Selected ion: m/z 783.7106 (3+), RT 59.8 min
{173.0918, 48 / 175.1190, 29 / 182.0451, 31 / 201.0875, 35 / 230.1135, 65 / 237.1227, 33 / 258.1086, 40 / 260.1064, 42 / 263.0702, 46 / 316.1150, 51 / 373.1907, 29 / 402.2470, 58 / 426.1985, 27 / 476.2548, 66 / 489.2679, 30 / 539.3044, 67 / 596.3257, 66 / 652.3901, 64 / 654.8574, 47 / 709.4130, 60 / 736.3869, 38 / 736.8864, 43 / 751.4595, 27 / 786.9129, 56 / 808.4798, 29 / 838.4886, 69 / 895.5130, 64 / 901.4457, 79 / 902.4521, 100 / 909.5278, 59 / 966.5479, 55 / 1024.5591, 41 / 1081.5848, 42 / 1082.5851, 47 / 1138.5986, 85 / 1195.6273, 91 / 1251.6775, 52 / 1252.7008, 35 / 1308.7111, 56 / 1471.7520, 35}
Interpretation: AEDM[+15.9949]SNLTYLNDASVLH[+57.0215]NLR
Chance of being right: 65%
Other contenders: AEDM[+15.9949]SNLTYLND[+57.0215]ASVLHNLR, probability 5%
Precursor neutral mass: 2348.110 Da
Labelled peaks (first sequence):
175.1190	y1
402.2470	y3
596.3257	y4
709.4130	y5
808.4798	y6
895.5130	y7
966.5479	y8
1081.5848	y9
1195.6273	y10
1308.7111	y11
654.8574	y11(2+)
736.3869	y12(2+)
786.9129	y13(2+)
201.0875	b2
316.1150	b3
173.0918	a2
263.0702	int. DM[+15.9949]
736.8864	y12(2+)+i
1082.5851	y9+i

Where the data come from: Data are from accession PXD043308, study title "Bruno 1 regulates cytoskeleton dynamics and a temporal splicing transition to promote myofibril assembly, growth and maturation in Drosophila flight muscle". The sample originates from Drosophila melanogaster. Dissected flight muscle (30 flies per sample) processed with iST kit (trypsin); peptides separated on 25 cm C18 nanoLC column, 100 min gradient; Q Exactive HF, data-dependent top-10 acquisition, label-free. Recorded for this sample: material: flight muscle. Protein digestion was performed with trypsin. Instrument used: Q Exactive HF. Fragmentation used: HCD.